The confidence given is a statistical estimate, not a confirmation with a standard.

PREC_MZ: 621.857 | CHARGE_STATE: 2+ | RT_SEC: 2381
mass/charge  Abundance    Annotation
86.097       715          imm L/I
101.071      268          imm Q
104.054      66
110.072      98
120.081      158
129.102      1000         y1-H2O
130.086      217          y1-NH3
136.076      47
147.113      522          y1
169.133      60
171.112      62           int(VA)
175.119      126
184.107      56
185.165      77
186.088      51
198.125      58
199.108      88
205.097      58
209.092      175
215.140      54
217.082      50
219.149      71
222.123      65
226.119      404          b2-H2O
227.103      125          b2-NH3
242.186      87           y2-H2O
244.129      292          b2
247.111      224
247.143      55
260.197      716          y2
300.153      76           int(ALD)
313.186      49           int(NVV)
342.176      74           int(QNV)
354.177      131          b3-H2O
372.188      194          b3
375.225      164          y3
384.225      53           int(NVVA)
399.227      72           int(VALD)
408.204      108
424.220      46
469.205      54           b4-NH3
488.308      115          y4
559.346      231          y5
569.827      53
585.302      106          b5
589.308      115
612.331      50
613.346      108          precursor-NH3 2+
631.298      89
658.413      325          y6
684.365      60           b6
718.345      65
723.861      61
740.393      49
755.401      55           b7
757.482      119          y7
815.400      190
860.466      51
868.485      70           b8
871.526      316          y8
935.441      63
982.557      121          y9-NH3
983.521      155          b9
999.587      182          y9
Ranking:
  DKQNVVALDIK 99%
Modified residues: none
Formula: C54H95N15O18
Share of listed intensity explained: 74%
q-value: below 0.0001
Observed mass: 1241.699 Da
Apparently also in the isolation window: MNPTHSPGLIPEAAANSR, charge 3, m/z 621.65; its peaks: y1 at 175.119 | y6 at 589.308 | y7 at 718.345 | y8 at 815.400 | b9 at 935.441

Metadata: The sample material stems from Myxococcus xanthus DK 1622. Sample conditions: strain: DK1622 derivative. The sample was digested using trypsin. MS used: Q Exactive.